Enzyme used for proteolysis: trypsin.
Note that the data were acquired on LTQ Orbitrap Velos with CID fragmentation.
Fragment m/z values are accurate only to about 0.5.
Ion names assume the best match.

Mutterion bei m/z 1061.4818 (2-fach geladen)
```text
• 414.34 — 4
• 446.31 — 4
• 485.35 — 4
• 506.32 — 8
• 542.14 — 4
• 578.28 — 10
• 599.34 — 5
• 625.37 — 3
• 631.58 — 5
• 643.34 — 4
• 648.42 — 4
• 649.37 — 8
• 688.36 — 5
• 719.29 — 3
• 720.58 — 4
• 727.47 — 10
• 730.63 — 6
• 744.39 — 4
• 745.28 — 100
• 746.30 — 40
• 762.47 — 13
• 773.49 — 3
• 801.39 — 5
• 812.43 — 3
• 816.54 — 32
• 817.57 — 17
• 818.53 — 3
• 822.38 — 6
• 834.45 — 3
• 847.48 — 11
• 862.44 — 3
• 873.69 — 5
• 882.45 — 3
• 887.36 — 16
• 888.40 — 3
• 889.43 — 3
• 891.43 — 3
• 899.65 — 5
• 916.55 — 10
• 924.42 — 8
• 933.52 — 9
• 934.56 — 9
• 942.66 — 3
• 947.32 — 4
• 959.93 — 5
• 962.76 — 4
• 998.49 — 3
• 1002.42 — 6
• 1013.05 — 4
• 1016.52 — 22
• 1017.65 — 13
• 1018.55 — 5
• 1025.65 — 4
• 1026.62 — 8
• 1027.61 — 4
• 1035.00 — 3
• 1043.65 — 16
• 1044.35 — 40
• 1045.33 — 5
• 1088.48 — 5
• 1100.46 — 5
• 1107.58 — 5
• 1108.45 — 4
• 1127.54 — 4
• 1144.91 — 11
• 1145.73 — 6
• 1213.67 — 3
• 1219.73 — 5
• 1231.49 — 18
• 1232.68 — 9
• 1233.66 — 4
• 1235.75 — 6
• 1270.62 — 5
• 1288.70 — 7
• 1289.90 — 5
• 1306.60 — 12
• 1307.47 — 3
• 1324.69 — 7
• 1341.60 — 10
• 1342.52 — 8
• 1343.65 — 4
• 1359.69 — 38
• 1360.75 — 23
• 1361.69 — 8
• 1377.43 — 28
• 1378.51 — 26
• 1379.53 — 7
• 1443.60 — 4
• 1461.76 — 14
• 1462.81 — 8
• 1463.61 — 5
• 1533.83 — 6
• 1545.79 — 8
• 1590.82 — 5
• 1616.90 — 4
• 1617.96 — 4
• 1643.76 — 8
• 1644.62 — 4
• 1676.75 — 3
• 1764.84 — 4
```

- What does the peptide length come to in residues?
  The peptide is 22 residues long.

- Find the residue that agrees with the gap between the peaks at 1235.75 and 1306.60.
  A gap of 70.85 fits alanine (A), residue mass 71.04.

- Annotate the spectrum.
  446.31 is b5; 506.32 is y4; 643.34 is b8-H2O; 648.42 is y6; 727.47 is y7-H2O; 744.39 is b9-H2O; 745.28 is y7; 746.30 is y7 13C; 762.47 is b9; 816.54 is y8; 817.57 is y8 13C; 887.36 is y9; 888.40 is y9 13C; 891.43 is b10; 998.49 is y10-H2O; 1016.52 is y10; 1017.65 is y10 13C; 1088.48 is b12-H2O; 1127.54 is y11-NH3; 1144.91 is y11; 1145.73 is y11 13C; 1213.67 is y12-H2O; 1231.49 is y12; 1232.68 is y12 13C; 1235.75 is b13; 1288.70 is b14-H2O; 1289.90 is b14-H2O 13C; 1306.60 is b14; 1307.47 is b14 13C; 1359.69 is b15-H2O; 1377.43 is b15; 1378.51 is b15 13C; 1461.76 is y14; 1462.81 is y14 13C; 1545.79 is b17; 1616.90 is b18; 1617.96 is b18 13C; 1676.75 is y17

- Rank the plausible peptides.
  TGAESSGATESQEAAPAATEEK 99%

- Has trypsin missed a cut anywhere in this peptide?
  Missed sites: 0.